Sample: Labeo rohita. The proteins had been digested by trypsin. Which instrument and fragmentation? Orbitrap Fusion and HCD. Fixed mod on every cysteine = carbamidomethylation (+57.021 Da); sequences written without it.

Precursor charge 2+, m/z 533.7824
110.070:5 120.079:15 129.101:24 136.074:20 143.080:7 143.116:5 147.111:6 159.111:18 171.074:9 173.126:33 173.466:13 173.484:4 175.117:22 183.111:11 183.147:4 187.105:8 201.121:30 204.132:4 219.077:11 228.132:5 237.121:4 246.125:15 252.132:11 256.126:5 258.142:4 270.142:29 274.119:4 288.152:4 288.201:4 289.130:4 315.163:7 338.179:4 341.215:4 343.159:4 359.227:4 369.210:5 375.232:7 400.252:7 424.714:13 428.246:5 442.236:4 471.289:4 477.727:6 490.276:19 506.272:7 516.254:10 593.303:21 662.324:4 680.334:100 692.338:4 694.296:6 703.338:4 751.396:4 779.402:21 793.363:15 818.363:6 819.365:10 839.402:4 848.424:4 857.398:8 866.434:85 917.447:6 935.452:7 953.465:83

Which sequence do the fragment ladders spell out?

The precursor ion (m/z 533.7824, charge 2+) has a neutral mass of 1065.550 Da.

y ladder as read from the C-terminus, with water plus a proton (19.018) as the base:
y1 175.117: +156.099 = R
y2 288.201: +113.084 = L/I
y3 375.232: +87.031 = S
y4 506.272: +131.040 = M
y5 593.303: +87.031 = S
y6 680.334: +87.031 = S
y7 779.402: +99.068 = V
y8 866.434: +87.032 = S
y9 953.465: +87.031 = S
Difference between MH+ and the last y ion: 113.09 = L/I

b ladder (N-terminus first), start = proton (1.007):
b2 201.121: +200.114 = a gap that may be L/I + S, or T + V (this step gives no order)
b3 288.152: +87.031 = S

Match: ISSVSSMSLR, calculated mass 1065.549 Da. Note that the steps do not separate L from I.

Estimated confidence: 99%
Assignments:
m/z 680.334: y6
m/z 866.434: y8
m/z 953.465: y9
m/z 173.126: a2
m/z 201.121: b2
m/z 270.142: b3-18
m/z 175.117: y1
m/z 593.303: y5
m/z 779.402: y7
m/z 159.111: SV-28 internal
m/z 424.714: y8-18^2
m/z 219.077: SM internal
m/z 183.111: b2-18
m/z 187.105: SV internal
m/z 935.452: y9-18
m/z 506.272: y4
m/z 375.232: y3
m/z 369.210: b4-18
m/z 848.424: y8-18
m/z 288.152: b3
m/z 662.324: y6-18
m/z 288.201: y2